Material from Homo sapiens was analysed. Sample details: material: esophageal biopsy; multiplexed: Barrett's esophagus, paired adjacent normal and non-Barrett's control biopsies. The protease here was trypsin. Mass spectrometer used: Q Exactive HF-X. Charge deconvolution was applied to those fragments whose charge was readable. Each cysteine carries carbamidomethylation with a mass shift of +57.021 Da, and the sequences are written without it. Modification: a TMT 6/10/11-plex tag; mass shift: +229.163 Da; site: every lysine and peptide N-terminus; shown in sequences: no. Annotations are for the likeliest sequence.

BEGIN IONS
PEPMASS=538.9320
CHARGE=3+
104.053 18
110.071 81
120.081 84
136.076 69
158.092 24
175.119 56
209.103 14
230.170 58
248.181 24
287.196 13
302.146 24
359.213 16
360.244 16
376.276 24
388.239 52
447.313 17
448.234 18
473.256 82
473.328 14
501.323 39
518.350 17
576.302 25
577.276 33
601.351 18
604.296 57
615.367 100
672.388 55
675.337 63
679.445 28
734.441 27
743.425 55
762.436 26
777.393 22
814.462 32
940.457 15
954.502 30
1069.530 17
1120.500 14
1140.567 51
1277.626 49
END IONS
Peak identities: 175.12 y1 +R, 448.23 y3 +CL, 577.28 y4 +E, 777.39 y6 +TV, 940.46 y7 +Y, 359.21 b1 +E, 473.26 b2 +N, 604.30 b3 +M, 675.34 b4 +A, 158.09 y1-NH3, 576.30 a3, 104.05 imm M, 136.08 imm Y, 230.17 whole tag
Suggested sequence: ENMAYTVECLR
ID confidence: 99%
Molecular formula: C65[13C]4H112N17[15N]O22S2; Theoretical neutral mass: 1613.7745 Da; Error: -0.2 ppm; Explained intensity: 38%; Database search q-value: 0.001; Observed mass: 1613.774 Da; Order not fixed by the main ion series: T6-V7, C9-L10